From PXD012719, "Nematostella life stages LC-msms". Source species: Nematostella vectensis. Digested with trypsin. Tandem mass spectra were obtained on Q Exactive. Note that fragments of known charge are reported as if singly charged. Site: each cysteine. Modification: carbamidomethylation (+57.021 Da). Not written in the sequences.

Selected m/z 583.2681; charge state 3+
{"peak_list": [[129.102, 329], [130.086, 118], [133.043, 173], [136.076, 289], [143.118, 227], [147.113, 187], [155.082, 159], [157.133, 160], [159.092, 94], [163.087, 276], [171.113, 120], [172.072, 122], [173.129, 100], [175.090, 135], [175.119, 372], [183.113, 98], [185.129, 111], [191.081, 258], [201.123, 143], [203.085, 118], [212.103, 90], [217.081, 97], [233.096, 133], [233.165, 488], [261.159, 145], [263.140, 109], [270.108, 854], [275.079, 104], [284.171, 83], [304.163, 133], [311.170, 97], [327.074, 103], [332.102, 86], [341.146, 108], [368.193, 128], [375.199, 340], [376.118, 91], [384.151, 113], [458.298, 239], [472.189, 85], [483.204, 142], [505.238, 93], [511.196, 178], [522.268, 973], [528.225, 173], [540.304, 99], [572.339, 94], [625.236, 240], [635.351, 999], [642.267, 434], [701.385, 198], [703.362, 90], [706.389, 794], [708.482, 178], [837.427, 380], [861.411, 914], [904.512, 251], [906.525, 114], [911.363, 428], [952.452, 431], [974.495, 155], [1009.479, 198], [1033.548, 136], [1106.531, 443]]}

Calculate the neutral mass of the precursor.
It is 1746.782 Da, since (m/z − 1.00728) × 3 gives that value.

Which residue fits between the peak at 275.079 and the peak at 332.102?
The interval measures 57.023 and matches glycine (G), residue mass 57.021.

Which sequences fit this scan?
CNGPVNPGDMALFAER (confidence 99%)

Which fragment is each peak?
* 133.043 = a1
* 155.082 = int GP
* 157.133 = int AL-CO
* 172.072 = int NG
* 175.090 = int MA-CO
* 175.119 = y1
* 185.129 = int AL
* 203.085 = int MA
* 212.103 = int NP
* 233.165 = int LF-CO
* 261.159 = int LF
* 270.108 = int PGD
* 275.079 = b2
* 304.163 = y2
* 311.170 = int PVN
* 332.102 = b3
* 368.193 = int NGPV
* 375.199 = y3
* 384.151 = int NPGD
* 472.189 = int PGDMA
* 505.238 = y9 2+
* 511.196 = b5-NH3
* 522.268 = y4
* 528.225 = b5
* 625.236 = b6-NH3
* 635.351 = y5
* 642.267 = b6
* 706.389 = y6
* 837.427 = y7
* 911.363 = b9
* 952.452 = y8
* 1009.479 = y9
* 1106.531 = y10

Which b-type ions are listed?
b2, b3, b5, b6 and b9.